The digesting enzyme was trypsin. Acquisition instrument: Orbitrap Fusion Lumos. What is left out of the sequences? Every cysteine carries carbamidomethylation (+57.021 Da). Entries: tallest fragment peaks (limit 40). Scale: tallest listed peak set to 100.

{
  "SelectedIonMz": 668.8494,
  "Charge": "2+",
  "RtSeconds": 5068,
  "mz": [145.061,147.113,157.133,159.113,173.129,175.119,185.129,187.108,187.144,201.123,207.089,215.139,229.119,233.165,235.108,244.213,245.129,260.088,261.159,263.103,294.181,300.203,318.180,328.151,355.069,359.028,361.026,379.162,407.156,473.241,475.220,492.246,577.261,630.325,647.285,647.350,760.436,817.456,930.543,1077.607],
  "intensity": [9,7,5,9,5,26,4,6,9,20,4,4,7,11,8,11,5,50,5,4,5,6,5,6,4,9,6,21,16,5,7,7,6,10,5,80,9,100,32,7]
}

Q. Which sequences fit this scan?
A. {"SGDFIGIPFLDR": "99%"}

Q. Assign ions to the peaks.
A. 145.061 (b(2)), 175.119 (y(1)), 201.123 (LD-CO internal), 229.119 (LD internal), 233.165 (FI-CO internal), 235.108 (DF-CO internal), 245.129 (PF internal), 260.088 (b(3)), 261.159 (FI internal), 263.103 (DF internal), 318.180 (FIG internal), 379.162 (a(4)), 407.156 (b(4)), 473.241 (PFLD internal), 577.261 (b(6)), 630.325 (y(5)-NH3), 647.350 (y(5)), 760.436 (y(6)), 817.456 (y(7)), 930.543 (y(8)), 1077.607 (y(9))

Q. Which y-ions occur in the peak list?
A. y1, y5, y6, y7, y8 and y9.

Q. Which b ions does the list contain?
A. b2, b3, b4 and b6.